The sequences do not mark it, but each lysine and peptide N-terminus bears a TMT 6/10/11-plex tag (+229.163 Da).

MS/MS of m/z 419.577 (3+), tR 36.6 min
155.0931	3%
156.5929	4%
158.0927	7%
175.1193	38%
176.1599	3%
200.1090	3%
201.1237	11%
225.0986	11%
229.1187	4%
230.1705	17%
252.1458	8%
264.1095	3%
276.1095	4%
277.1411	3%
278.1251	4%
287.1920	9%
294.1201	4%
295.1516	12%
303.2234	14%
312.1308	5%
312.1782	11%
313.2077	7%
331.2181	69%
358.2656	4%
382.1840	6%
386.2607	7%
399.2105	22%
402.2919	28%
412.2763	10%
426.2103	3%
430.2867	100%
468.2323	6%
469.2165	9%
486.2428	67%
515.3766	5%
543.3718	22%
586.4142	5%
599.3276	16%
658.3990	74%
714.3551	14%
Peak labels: 156.59 -> y2^2, 158.09 -> y1-NH3, 175.12 -> y1, 200.11 -> y3^2, 201.12 -> IS internal, 225.10 -> SH internal, 229.12 -> ID internal, 230.17 -> cleaved tag, 294.12 -> SSH-H2O internal, 295.15 -> y2-NH3, 303.22 -> a1, 312.13 -> SSH internal, 312.18 -> y2, 331.22 -> b1, 382.18 -> y3-NH3, 399.21 -> y3, 402.29 -> a2, 412.28 -> b2-H2O, 430.29 -> b2, 468.23 -> y4-H2O, 469.22 -> y4-NH3, 486.24 -> y4, 515.38 -> a3, 543.37 -> b3, 599.33 -> y5, 658.40 -> b4, 714.36 -> y6
Possible peptides:
1. TVIDISSHR	0.99
PTMs: only the fixed ones
Formula: C51[13C]4H94N15[15N]O17
Calculated monoisotopic mass: 1255.7087 Da
Intensity explained: 90%
Bond coverage: 8 of 8
Protein: Paramyosin, long form (Prm, P35415)
Taxon: Drosophila melanogaster
Precursor neutral mass: 1255.709 Da
Residues whose order the peaks leave open: none

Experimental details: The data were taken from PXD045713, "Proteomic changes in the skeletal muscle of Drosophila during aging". Sample species: Drosophila melanogaster. Sample details: run type: fraction series; strain: w1118; material: thorax (skeletal muscle), male; mixed conditions: age 1 week and 8 weeks; fraction: 9. Protease: trypsin. Run on Orbitrap Fusion, fragmented with HCD.